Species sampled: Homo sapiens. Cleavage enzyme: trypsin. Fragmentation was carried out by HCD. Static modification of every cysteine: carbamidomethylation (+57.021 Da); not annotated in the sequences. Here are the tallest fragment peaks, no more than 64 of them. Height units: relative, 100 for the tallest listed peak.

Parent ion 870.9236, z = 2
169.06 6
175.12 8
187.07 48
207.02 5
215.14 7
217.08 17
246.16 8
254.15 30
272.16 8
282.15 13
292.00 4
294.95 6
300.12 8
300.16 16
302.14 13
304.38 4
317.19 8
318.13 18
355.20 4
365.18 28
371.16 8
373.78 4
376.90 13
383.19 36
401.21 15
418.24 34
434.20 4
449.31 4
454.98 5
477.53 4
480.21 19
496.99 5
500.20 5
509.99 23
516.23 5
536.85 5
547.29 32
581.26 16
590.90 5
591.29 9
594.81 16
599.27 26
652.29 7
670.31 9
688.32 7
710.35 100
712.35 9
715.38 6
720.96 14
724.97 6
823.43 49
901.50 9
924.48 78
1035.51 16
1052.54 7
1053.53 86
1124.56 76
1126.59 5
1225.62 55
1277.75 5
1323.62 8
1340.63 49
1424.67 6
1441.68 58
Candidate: EGITDTAQ[Deamidated]TIYETAAR
P(correct): 0.99
Modified residues: deamidation on Q8
Monoisotopic mass: 1739.8214 Da
Error: +6.5 ppm
Matched intensity: 77%
Cleavages seen: 14 of 15
Protein match: Autophagy-related protein 2 homolog B (ATG2B, Q96BY7)
Residues: 2002-2017
Protein's organism: Homo sapiens
Peaks accounted for: 175.12 y1; 246.16 y2; 317.19 y3; 418.24 y4; 547.29 y5; 710.35 y6; 823.43 y7; 924.48 y8; 1053.53 y9; 1124.56 y10; 1225.62 y11; 1340.63 y12; 1441.68 y13; 187.07 b2; 300.16 b3; 401.21 b4; 516.23 b5; 688.32 b7; 1424.67 b13; 1035.51 y9-H2O; 1323.62 y12-NH3; 712.35 y13-H2O(2+); 169.06 b2-H2O; 282.15 b3-H2O; 383.19 b4-H2O; 599.27 b6-H2O; 670.31 b7-H2O; 272.16 a3; 215.14 internal-IT; 217.08 internal-TD; 300.12 internal-TDT-H2O; 302.14 internal-TAQ[Deamidated]; 318.13 internal-TDT